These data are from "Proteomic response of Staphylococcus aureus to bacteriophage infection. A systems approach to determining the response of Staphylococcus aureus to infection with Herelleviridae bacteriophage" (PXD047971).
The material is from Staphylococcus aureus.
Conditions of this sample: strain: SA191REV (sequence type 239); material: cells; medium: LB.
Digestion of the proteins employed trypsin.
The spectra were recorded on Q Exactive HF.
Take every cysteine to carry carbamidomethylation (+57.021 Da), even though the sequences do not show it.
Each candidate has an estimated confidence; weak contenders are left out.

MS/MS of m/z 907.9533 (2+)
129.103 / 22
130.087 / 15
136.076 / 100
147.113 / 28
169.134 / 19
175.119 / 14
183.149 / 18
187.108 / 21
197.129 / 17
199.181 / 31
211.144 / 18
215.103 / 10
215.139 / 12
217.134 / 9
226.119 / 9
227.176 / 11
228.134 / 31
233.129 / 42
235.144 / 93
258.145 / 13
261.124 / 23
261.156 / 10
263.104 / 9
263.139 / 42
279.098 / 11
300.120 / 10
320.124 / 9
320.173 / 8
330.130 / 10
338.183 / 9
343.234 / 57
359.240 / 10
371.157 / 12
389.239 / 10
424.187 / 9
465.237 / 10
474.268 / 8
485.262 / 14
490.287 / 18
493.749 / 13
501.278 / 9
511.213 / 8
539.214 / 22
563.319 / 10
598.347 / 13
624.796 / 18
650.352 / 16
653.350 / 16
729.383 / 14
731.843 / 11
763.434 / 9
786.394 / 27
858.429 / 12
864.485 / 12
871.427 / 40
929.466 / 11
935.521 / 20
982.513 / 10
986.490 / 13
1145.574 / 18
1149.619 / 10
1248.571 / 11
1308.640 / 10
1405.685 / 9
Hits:
1. YVFPYYDTLYTLEK [high, 90%]
Modified residues: none; Explained intensity: 37%; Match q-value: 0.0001; Precursor neutral mass: 1813.892 Da
Explained peaks:
  136.08 immonium Y
  235.14 a(2)
  263.14 b(2)
  147.11 y(1)
  129.10 y(1)-H2O
  539.21 PYYD internal
  1145.57 y(9)
  490.29 y(4)
  653.35 y(5)
  130.09 y(1)-NH3
  258.15 y(2)-H2O
  982.51 y(8)
  1308.64 y(10)
  389.24 y(3)
  424.19 PYY internal
  1405.69 y(11)